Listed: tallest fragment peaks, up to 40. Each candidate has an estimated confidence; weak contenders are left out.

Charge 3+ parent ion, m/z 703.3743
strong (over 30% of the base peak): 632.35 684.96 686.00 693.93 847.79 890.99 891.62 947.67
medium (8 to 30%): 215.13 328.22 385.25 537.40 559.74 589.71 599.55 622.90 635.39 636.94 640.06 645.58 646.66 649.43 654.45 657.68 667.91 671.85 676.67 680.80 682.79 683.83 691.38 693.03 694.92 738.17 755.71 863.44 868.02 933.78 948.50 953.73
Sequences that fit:
1. TLISGM[Dioxidation]IDEPHAIVVDPLR: high, 85%
2. anything else: very low, 15%
Mods: dioxidation on M6
Formula: C92H154N24O30S
Theoretical neutral mass: 2107.0983 Da
Intensity explained: 38%
Bond coverage: 9 of 18
Protein's organism: Homo sapiens
Order not fixed by the main ion series: T1-L2, G5-M6, E9-A12, I13-V14, V15-D16, P17-R19
Fragment annotation: 215.13 b2; 328.22 b3; 385.25 y3; 599.55 y5; 632.35 y17³⁺; 635.39 b6; 649.43 b12²⁺; 680.80 y12²⁺; 755.71 b14²⁺; 847.79 y15²⁺; 863.44 b8; 890.99 y16²⁺; 947.67 y17²⁺

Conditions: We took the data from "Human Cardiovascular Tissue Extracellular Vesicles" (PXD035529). Conditions of this sample: organism: Homo sapiens; material: carotid artery tissue extracellular vesicles. The proteins underwent trypsin digestion. The spectra come from Orbitrap Fusion Lumos, and fragmentation was by CID. Low-resolution MS/MS; allow 0.5 m/z on fragment masses.